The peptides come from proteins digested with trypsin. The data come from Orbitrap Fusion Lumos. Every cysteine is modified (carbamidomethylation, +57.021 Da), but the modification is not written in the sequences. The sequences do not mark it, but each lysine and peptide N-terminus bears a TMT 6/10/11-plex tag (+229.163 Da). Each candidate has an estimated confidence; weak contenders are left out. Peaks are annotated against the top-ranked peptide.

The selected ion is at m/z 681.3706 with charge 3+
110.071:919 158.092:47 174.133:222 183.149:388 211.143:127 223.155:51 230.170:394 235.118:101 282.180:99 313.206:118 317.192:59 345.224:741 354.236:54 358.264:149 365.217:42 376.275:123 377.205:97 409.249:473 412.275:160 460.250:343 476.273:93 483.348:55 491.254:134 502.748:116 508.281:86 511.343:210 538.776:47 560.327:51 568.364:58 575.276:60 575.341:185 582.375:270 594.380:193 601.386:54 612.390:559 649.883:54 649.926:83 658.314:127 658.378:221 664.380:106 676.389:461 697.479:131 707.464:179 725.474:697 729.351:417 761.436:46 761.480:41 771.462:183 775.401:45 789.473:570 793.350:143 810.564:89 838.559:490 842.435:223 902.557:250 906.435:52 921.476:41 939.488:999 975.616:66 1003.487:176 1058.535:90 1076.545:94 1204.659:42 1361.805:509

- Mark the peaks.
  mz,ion
110.07,imm(H)
158.09,y1-NH3
230.17,whole tag
282.18,int. PIA
345.22,y3
377.21,b1
412.28,b2-CH4SO
460.25,y4
476.27,b2
511.34,b3-CH4SO
575.28,y5
575.34,b3
612.39,b4-CH4SO
658.31,y6-CH4SO
658.38,b4-H2O
676.39,b4
725.47,b5-CH4SO
729.35,y7-CH4SO
761.48,a5
771.46,b5-H2O
775.40,y14-NH3++
789.47,b5
793.35,y7
838.56,b6-CH4SO
842.44,y8-CH4SO
902.56,b6
906.44,y8
939.49,y9-CH4SO
975.62,b7-CH4SO
1003.49,y9
1076.55,y10-CH4SO

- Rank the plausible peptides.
  M(ox)VVTLIHPIAM(ox)DDGLR, probability 0.99

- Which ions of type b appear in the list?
  b1, b2, b3, b4, b5 and b6.

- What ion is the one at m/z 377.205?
  mz=377.205; ion=b1; description=the first residue (M), charge 1+